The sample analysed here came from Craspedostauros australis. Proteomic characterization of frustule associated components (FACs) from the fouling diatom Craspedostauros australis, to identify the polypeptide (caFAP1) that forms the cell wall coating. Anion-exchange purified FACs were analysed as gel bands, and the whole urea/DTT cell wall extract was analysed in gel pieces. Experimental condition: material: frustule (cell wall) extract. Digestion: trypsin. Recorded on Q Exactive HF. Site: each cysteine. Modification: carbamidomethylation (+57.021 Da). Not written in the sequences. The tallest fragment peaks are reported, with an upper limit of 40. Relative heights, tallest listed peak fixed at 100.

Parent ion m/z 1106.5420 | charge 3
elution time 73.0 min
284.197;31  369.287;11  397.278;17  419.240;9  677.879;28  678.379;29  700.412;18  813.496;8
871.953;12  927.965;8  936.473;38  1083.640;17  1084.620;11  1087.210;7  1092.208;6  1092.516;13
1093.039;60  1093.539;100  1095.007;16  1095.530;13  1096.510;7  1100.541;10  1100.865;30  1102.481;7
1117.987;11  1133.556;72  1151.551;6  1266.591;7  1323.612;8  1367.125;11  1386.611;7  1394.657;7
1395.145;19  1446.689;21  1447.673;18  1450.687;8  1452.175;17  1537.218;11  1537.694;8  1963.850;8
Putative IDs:
1. IIGLLGSNNNDPTDEWSDRDGNVLPLAPFR with a sodium ion in place of a proton (+21.982 Da) (unlocalised) | 40%
2. something else | 60%
Precursor neutral mass: 3316.604 Da
Labelled peaks:
284.20  b3
369.29  a4
397.28  b4
419.24  y3
677.88  y12^2
678.38  y12^2 isotope
700.41  y6
813.50  y7
871.95  y15^2
927.97  y16-NH3^2
936.47  y16^2
1083.64  y10
1093.04  y19^2
1093.54  y19^2 isotope
1100.54  precursor-H2O^3
1100.87  precursor-NH3^3
1117.99  b20^2
1133.56  b11
1266.59  y22-H2O^2
1323.61  y23-H2O^2
1367.13  y24-H2O^2
1446.69  b14
1452.18  y26-H2O^2
1537.22  y28-H2O^2
1537.69  y28-NH3^2
1963.85  b18